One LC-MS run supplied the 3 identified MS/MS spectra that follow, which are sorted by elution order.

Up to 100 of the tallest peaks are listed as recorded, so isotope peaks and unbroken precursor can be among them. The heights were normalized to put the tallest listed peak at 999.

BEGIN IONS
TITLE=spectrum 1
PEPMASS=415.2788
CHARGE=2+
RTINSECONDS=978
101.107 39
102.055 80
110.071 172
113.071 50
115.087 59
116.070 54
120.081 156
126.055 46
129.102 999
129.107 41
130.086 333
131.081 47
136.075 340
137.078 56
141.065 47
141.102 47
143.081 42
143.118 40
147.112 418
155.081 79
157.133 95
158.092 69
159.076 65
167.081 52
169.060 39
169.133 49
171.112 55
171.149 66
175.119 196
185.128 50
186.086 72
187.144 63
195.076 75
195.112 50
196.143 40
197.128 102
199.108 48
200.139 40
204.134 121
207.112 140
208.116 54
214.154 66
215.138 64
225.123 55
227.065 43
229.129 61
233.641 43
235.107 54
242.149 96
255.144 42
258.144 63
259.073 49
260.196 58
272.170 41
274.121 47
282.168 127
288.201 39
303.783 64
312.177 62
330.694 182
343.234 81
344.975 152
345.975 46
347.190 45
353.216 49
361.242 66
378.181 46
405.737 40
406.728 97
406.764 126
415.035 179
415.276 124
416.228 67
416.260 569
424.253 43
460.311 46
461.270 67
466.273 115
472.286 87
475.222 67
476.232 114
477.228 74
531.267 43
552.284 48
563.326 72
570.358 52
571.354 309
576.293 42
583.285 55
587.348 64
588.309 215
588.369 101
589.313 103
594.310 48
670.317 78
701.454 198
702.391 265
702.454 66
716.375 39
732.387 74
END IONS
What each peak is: 147.112 = y1; 260.196 = y2; 361.242 = y3; 460.311 = y4; 588.369 = y5; 701.454 = y6; 570.358 = b5; 129.102 = y1-H2O; 130.086 = y1-NH3; 343.234 = y3-H2O; 353.216 = b3-NH3; 101.107 = a1; 406.764 = precursor-NH3²⁺; 415.276 = precursor²⁺; 702.454 = y6 iso1
Best candidate: KLQVTLK [probable, 95%]
Modifications: none; Calculated mass: 828.5433 Da; Precursor error: -0.3 ppm; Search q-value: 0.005; Measured neutral mass: 828.543 Da; Residues whose order the peaks leave open: none

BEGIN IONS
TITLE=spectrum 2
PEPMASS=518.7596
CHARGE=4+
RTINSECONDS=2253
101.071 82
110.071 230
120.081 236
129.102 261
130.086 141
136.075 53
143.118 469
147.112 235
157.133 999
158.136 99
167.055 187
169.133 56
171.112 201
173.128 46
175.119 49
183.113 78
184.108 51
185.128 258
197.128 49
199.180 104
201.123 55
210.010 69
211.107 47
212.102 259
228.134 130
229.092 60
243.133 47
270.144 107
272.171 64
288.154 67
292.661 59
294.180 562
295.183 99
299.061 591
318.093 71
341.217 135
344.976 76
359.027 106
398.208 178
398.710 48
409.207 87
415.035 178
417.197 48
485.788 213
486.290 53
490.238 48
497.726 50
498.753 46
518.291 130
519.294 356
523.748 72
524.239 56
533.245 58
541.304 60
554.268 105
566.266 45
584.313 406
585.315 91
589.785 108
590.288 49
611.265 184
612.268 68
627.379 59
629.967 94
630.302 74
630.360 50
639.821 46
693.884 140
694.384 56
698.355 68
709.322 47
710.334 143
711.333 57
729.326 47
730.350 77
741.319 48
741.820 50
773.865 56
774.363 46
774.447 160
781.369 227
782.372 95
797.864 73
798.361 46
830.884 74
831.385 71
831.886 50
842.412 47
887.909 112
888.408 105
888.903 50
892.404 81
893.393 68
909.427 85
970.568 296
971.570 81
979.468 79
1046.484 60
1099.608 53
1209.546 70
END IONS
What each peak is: 147.112 = y1; 294.180 = y2; 409.207 = y3; 524.239 = y4; 611.265 = y5; 710.334 = y6; 781.369 = y7; 909.427 = y8; 1046.484 = y9; 523.748 = y9²⁺; 1209.546 = y10; 730.350 = y12²⁺; 773.865 = y13²⁺; 830.884 = y14²⁺; 887.909 = y15²⁺; 629.967 = y16³⁺; 185.128 = b2; 129.102 = y1-H2O; 130.086 = y1-NH3; 892.404 = y8-NH3; 157.133 = a2; 318.093 = internal-SDD; 341.217 = internal-LLN; 101.071 = imm(Q); 110.071 = imm(H); 120.081 = imm(F); 136.075 = imm(Y); 158.136 = a2 iso1; 295.183 = y2 iso1; 612.268 = y5 iso1; 630.302 = y16³⁺ iso1; 711.333 = y6 iso1; 774.363 = y13²⁺ iso1; 782.372 = y7 iso1; 831.385 = y14²⁺ iso1; 831.886 = y14²⁺ iso2; 888.408 = y15²⁺ iso1; 888.903 = y15²⁺ iso2
Best candidate: ALLNNSHLYHQAVSDDFK [secure, 99%]
Modifications: none; Calculated mass: 2071.0123 Da; Precursor error: -1.4 ppm; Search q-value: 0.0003; Protein: Dihydrolipoyl dehydrogenase (LOC116287806, A0A6P8H1U8); Measured neutral mass: 2071.009 Da; Residues whose order the peaks leave open: A1-L2, H7-L8

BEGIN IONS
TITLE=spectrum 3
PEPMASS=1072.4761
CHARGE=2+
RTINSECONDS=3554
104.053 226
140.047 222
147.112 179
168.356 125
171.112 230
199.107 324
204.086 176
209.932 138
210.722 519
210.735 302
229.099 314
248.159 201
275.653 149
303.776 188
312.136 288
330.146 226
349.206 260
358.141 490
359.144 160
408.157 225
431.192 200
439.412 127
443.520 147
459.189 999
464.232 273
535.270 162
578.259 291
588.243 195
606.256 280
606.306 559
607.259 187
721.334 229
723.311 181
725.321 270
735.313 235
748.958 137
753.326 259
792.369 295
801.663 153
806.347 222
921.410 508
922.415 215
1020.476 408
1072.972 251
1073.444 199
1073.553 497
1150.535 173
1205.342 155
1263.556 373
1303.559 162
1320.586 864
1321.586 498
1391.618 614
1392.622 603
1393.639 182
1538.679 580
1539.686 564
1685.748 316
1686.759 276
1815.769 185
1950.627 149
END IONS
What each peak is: 147.112 = y1; 248.159 = y2; 349.206 = y3; 464.232 = y4; 535.270 = y5; 606.306 = y6; 721.334 = y7; 792.369 = y8; 921.410 = y9; 1020.476 = y10; 1263.556 = y12; 1320.586 = y13; 1391.618 = y14; 1538.679 = y15; 1685.748 = y16; 199.107 = b2; 330.146 = b3; 459.189 = b4; 606.256 = b5; 753.326 = b6; 1303.559 = y13-NH3; 312.136 = b3-H2O; 588.243 = b5-H2O; 735.313 = b6-H2O; 806.347 = b7-H2O; 171.112 = a2; 431.192 = a4; 578.259 = a5; 229.099 = internal-PM; 358.141 = internal-PME; 408.157 = internal-MEF; 723.311 = internal-PMEFFA; 104.053 = imm(M); 359.144 = internal-PME iso1; 607.259 = b5 iso1; 922.415 = y9 iso1; 1321.586 = y13 iso1; 1392.622 = y14 iso1; 1539.686 = y15 iso1; 1686.759 = y16 iso1
Best candidate: TPMEFFAGNEVEADAADTTK [secure, 99%]
Modifications: none; Calculated mass: 2142.9416 Da; Precursor error: -1.8 ppm; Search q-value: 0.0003; Measured neutral mass: 2142.938 Da; Residues whose order the peaks leave open: T1-P2, N9-E10

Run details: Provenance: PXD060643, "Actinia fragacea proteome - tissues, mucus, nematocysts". The sample is from Actinia fragacea. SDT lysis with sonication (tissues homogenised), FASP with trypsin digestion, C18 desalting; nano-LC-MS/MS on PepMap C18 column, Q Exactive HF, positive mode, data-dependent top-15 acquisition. The sample: extract: SDT buffer protein extract, trypsin digest. The protease used was trypsin. Acquisition details: instrument Q Exactive HF, fragmentation HCD.